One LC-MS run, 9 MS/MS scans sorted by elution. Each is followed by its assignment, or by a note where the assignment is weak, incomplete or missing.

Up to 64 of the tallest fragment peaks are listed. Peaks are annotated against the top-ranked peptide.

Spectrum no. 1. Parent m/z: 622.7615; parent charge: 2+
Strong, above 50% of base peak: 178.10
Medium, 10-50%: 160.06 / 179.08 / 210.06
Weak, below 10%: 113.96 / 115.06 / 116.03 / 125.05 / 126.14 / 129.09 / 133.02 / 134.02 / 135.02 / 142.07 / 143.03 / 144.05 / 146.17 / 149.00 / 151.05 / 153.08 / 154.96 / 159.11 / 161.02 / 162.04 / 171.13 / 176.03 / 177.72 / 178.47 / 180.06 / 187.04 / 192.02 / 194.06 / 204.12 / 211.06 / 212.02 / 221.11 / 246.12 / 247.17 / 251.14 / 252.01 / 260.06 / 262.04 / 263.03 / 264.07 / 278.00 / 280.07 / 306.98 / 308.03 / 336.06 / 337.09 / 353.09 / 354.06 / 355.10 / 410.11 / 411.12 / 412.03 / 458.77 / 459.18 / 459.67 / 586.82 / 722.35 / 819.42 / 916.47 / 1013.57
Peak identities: 819.42 = y8; 410.11 = y8^2; 916.47 = y9; 458.77 = y9^2
Potential peptides:
#1 C[Carbamidomethyl]APPPGSC[Carbamidomethyl]EGGR | leaning
Precursor neutral mass: 1243.508 Da

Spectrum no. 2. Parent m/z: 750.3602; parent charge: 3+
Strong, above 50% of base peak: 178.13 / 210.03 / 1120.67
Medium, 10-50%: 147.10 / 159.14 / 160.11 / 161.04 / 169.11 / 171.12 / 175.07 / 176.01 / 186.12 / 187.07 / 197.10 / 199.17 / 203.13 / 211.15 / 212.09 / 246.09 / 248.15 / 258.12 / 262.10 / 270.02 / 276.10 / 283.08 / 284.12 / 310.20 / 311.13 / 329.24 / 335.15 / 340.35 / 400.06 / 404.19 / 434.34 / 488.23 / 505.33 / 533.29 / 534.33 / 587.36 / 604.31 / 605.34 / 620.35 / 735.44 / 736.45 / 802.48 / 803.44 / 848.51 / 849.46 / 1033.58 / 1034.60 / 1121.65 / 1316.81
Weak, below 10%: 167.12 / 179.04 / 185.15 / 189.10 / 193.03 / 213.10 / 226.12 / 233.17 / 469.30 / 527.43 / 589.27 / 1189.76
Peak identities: 175.07 = y1; 246.09 = y2; 167.12 = y3^2; 434.34 = y4; 505.33 = y5; 620.35 = y6; 735.44 = y7; 848.51 = y8; 1033.58 = y10; 1120.67 = y11; 1316.81 = y13; 276.10 = b2; 404.19 = b3; 533.29 = b4; 604.31 = b5; 587.36 = b5-NH3; 802.48 = b7-H2O; 248.15 = a2; 534.33 = b4 isotope; 605.34 = b5 isotope; 736.45 = y7 isotope; 1034.60 = y10 isotope; 1121.65 = y11 isotope
Potential peptides:
#1 [Carbamidomethyl]-AFQEASELPVSGQLDDATSAR | leaning
Precursor neutral mass: 2248.059 Da

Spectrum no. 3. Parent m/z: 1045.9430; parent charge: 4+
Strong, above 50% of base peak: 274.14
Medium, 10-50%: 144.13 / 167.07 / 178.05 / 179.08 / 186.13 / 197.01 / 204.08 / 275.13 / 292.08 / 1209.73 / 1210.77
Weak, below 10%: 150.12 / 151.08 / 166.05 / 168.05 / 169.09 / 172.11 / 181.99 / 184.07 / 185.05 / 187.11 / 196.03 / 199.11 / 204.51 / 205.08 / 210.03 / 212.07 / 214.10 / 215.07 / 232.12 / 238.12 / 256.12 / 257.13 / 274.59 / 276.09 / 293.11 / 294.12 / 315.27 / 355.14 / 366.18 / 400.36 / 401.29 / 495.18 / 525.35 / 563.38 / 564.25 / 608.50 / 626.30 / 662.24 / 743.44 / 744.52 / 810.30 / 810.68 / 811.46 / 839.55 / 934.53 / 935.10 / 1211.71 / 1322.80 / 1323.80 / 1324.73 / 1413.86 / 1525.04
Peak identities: -
Potential peptides: none found
Precursor neutral mass: 4179.743 Da

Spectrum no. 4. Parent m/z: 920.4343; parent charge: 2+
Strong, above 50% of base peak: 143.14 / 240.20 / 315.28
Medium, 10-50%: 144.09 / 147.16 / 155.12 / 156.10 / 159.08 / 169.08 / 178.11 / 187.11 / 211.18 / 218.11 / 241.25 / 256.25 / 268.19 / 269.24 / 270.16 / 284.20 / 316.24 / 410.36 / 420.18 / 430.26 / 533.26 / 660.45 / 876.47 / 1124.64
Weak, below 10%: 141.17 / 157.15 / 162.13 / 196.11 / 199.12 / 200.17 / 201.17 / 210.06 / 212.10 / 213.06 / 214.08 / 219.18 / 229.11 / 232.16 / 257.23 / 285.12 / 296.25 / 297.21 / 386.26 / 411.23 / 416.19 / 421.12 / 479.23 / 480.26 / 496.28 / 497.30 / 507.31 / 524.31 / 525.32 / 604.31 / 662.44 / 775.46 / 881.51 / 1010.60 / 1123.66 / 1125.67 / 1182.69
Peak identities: 147.16 = y1; 218.11 = y2; 315.28 = y3; 386.26 = y4; 881.51 = y8; 1010.60 = y9; 1123.66 = y10; 420.18 = b3; 533.26 = b4; 604.31 = b5; 200.17 = y2-H2O; 297.21 = y3-H2O; 421.12 = b3 isotope
Potential peptides:
#1 [Carbamidomethyl]-SC[Carbamidomethyl]DLALLETYC[Carbamidomethyl]AAPAK | fairly confident
Bond coverage: 10 of 15 | Precursor neutral mass: 1838.854 Da

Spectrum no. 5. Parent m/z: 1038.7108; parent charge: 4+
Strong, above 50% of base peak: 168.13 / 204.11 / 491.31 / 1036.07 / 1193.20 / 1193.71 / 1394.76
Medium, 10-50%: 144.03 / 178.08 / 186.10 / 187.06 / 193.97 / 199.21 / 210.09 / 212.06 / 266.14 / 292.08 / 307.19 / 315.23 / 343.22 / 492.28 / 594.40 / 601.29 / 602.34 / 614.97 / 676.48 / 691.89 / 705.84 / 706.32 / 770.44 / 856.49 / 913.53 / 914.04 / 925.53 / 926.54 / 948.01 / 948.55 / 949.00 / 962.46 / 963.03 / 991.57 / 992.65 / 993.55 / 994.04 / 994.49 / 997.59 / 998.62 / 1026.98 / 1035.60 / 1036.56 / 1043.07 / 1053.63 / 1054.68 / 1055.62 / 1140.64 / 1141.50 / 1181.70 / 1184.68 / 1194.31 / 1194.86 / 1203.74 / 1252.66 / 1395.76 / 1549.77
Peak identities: 307.19 = y2; 491.31 = y4; 1053.63 = y9; 1140.64 = y10; 343.22 = b3; 997.59 = b10; 601.29 = y5-H2O; 602.34 = y5-NH3; 210.09 = b2-H2O; 315.23 = a3; 856.49 = a9; 492.28 = y4 isotope; 998.62 = b10 isotope; 1054.68 = y9 isotope
Potential peptides:
#1 RADPSAQTGIC[Carbamidomethyl]M[Carbamidomethyl]AVEGDNC[Carbamidomethyl]VFDGVIYQSGETFQPSC[Carbamidomethyl]K | doubtful
#2 RADPSAQTGIC[Carbamidomethyl]MAVEGDNC[Carbamidomethyl]VFD[Carbamidomethyl]GVIYQSGETFQPSC[Carbamidomethyl]K | doubtful
#3 RADPSAQTGIC[Carbamidomethyl]MAVEGD[Carbamidomethyl]NC[Carbamidomethyl]VFDGVIYQSGETFQPSC[Carbamidomethyl]K | doubtful
The peaks do not settle the modification site.
Precursor neutral mass: 4150.814 Da

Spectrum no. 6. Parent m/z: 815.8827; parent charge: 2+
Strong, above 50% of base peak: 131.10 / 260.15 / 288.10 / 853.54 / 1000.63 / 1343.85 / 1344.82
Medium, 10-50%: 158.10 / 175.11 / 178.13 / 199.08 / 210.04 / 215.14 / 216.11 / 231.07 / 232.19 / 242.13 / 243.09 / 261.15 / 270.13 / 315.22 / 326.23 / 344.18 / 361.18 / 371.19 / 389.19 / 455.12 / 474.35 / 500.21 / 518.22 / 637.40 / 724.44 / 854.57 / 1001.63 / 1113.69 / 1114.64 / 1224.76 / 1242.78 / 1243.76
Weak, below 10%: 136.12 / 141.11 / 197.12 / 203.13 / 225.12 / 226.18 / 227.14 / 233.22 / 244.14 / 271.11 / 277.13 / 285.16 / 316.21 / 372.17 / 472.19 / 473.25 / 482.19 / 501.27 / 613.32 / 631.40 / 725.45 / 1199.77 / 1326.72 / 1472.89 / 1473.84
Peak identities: 175.11 = y1; 232.19 = y2; 474.35 = y4; 637.40 = y5; 724.44 = y6; 853.54 = y7; 1000.63 = y8; 1113.69 = y9; 1242.78 = y10; 1343.85 = y11; 1472.89 = y12; 288.10 = b2; 389.19 = b3; 518.22 = b4; 631.40 = b5; 158.10 = y1-NH3; 215.14 = y2-NH3; 344.18 = y3-NH3; 1224.76 = y10-H2O; 1326.72 = y11-NH3; 270.13 = b2-H2O; 371.19 = b3-H2O; 500.21 = b4-H2O; 613.32 = b5-H2O; 131.10 = a1; 260.15 = a2; 361.18 = y3 or a3; 136.12 = Imm-Y; 372.17 = b3-H2O isotope; 501.27 = b4-H2O isotope; 725.45 = y6 isotope; 854.57 = y7 isotope; 1001.63 = y8 isotope; 1114.64 = y9 isotope; 1243.76 = y10 isotope; 1344.82 = y11 isotope; 1473.84 = y12 isotope
Potential peptides:
#1 [Carbamidomethyl]-TETELFESYIEGR | tentative
#2 TE[Carbamidomethyl]TELFESYIEGR | doubtful
The peaks do not settle the modification site.
Precursor neutral mass: 1629.751 Da

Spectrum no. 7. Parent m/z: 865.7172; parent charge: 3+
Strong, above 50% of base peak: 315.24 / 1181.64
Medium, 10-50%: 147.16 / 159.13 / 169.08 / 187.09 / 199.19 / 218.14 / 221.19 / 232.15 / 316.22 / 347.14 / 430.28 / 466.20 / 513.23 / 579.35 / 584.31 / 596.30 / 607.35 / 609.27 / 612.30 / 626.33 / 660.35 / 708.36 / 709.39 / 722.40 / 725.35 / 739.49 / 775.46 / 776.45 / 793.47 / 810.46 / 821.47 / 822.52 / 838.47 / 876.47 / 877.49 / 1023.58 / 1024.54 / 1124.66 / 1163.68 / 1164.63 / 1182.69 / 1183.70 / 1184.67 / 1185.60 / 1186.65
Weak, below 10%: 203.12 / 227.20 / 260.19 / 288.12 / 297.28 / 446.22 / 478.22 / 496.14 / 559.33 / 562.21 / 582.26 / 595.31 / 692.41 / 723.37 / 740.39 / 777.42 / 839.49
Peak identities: 147.16 = y1; 218.14 = y2; 315.24 = y3; 430.28 = y4; 559.33 = y5; 660.35 = y6; 775.46 = y7; 876.47 = y8; 1023.58 = y9; 1124.66 = y10; 1181.64 = y11; 227.20 = b2; 739.49 = b6; 838.47 = b7; 1184.67 = b10; 297.28 = y3-H2O; 607.35 = b5-NH3; 722.40 = b6-NH3; 821.47 = b7-NH3; 199.19 = a2; 810.46 = a7; 159.13 = Imm-W; 723.37 = b6-NH3 isotope; 740.39 = b6 isotope; 776.45 = y7 isotope; 822.52 = b7-NH3 isotope; 839.49 = b7 isotope; 877.49 = y8 isotope; 1024.54 = y9 isotope; 1182.69 = y11 isotope; 1185.60 = b10 isotope
Potential peptides:
#1 LLN[Ammonia-loss]NWDVC[Carbamidomethyl]ADMVGTFTDTEDPAK | doubtful
#2 LLNN[Ammonia-loss]WDVC[Carbamidomethyl]ADMVGTFTDTEDPAK | doubtful
The peaks do not settle the modification site.
Precursor neutral mass: 2594.130 Da

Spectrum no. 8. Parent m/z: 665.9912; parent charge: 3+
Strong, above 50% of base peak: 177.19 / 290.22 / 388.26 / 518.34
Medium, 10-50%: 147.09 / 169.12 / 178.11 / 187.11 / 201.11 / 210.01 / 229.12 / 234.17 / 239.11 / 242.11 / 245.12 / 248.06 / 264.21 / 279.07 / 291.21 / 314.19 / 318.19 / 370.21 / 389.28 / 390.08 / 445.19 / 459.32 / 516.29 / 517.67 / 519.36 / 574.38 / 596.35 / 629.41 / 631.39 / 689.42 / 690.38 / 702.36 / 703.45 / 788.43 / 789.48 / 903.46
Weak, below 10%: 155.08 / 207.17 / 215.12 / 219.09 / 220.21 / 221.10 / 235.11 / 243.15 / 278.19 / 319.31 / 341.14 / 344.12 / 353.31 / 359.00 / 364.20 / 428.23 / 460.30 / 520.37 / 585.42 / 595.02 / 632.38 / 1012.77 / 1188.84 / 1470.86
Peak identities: -
Potential peptides: unidentified
Precursor neutral mass: 1994.952 Da

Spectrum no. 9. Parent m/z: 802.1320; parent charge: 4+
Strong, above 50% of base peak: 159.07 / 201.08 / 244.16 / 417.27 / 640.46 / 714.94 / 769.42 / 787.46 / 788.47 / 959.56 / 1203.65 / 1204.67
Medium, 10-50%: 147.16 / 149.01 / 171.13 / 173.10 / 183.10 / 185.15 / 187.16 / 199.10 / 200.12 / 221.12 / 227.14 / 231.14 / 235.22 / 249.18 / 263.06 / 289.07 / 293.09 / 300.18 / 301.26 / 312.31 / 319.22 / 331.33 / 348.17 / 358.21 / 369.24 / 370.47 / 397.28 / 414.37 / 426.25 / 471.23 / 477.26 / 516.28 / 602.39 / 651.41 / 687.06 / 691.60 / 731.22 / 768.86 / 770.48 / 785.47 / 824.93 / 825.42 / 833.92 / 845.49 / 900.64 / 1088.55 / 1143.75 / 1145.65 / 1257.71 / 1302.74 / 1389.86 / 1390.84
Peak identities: 147.16 = y1; 602.39 = y6; 221.12 = b1; 768.86 = b12^2; 1302.74 = b22^2; 187.16 = y2-NH3
Potential peptides:
#1 [Carbamidomethyl]-YGGFM[Oxidation]KKMDELYPLEVEEEANGGEVLGK | doubtful
#2 YGGFM[Oxidation]KKMDELYPLEVEEE[Carbamidomethyl]ANGGEVLGK | doubtful
#3 YGGFM[Oxidation]KKM[Carbamidomethyl]DELYPLEVEEEANGGEVLGK | doubtful
The peaks do not settle the modification site.
Precursor neutral mass: 3204.499 Da

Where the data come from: The proteins underwent trypsin digestion. Fragmentation = HCD. Fragments were measured at unit resolution, so match them within 0.5 m/z.